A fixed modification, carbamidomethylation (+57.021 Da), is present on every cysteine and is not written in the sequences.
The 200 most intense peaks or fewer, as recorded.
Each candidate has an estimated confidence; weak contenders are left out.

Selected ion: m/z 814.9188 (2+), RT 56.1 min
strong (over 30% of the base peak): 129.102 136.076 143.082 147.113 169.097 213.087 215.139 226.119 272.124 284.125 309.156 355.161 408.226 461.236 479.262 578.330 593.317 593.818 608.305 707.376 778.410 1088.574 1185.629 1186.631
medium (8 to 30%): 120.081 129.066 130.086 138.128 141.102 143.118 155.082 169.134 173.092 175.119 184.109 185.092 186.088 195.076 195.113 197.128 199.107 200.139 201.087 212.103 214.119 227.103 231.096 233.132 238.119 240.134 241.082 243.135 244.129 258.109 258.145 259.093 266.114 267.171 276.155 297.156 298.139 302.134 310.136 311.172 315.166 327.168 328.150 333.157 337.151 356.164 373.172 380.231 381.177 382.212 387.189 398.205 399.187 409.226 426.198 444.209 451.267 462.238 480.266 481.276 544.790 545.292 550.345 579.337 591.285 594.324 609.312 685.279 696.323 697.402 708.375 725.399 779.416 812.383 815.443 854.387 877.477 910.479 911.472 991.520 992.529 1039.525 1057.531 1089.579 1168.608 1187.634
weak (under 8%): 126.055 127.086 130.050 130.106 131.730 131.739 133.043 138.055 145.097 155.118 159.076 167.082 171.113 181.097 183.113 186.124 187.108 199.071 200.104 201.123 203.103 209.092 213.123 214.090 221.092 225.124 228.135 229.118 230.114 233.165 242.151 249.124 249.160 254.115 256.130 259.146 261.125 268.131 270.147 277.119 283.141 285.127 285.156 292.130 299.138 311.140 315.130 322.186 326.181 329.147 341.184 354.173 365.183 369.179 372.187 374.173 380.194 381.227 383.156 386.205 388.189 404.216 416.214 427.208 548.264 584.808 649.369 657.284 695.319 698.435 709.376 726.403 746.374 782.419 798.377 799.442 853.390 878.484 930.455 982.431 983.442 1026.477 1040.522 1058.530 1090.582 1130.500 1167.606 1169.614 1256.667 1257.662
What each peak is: y1 147.113; y2 276.155; y3 404.216; y4 461.236; y5 608.305; y6 707.376; y7 778.410; y8 877.477; y9 991.520; y10 1088.574; y10^2+ 544.790; y11 1185.629; y11^2+ 593.317; y12 1256.667; b2 143.082; b3 272.124; b4 373.172; b5 444.209; b12 1168.608; y1-18 129.102; y1-17 130.086; y2-18 258.145; y3-18 386.205; y3-17 387.189; y11-18 1167.606; y11-17^2+ 584.808; b3-18 254.115; b4-18 355.161; b5-18 426.198; a3 244.129; a5 416.214; int TAP 270.147; int AET-18 284.125; int NVA 285.156; int AET 302.134; int PPN 309.156; int PNV 311.172; int GQE 315.130; int FGQ 333.157; int APPN 380.194; int PNVA 382.212; int ETAP 399.187; int PPNV 408.226; int PPNVA 479.262; int PNVAV 481.276; int PPNVAV 578.330; immonium F 120.081; y1-18 13C 130.106; y2-18 13C 259.146; int AET-18 13C 285.127; b4-18 13C 356.164; b4 13C 374.173; int PPNV 13C 409.226; y4 13C 462.238; int PPNVA 13C 480.266; y10^2+ 13C 545.292; int PPNVAV 13C 579.337; y11^2+ 13C 593.818; y11^2+ 13C2 594.324; y5 13C 609.312; y6 13C 708.375; y6 13C2 709.376; y7 13C 779.416; y8 13C 878.484; y9 13C 992.529; y10 13C 1089.579; y10 13C2 1090.582; b12 13C 1169.614; y11 13C 1186.631; y11 13C2 1187.634
Likeliest peptide: AAETAPPNVAVFGQEK - almost certain
PTMs: none; Chemical formula: C72H113N19O24; Calculated monoisotopic mass: 1627.8206 Da; Mass error: +1.5 ppm; Explained intensity: 58%; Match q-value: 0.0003; Protein: site-specific DNA-methyltransferase (adenine-specific) (hsdM-1, Q73QS4); Taxon: Treponema denticola

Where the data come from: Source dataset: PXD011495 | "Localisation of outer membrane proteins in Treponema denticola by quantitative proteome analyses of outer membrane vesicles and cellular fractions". The origin of the sample is Treponema denticola ATCC 35405. Conditions of this sample: strain: ATCC 35405. Digestion enzyme: trypsin. The instrument in this experiment was Q Exactive; ions were fragmented by HCD.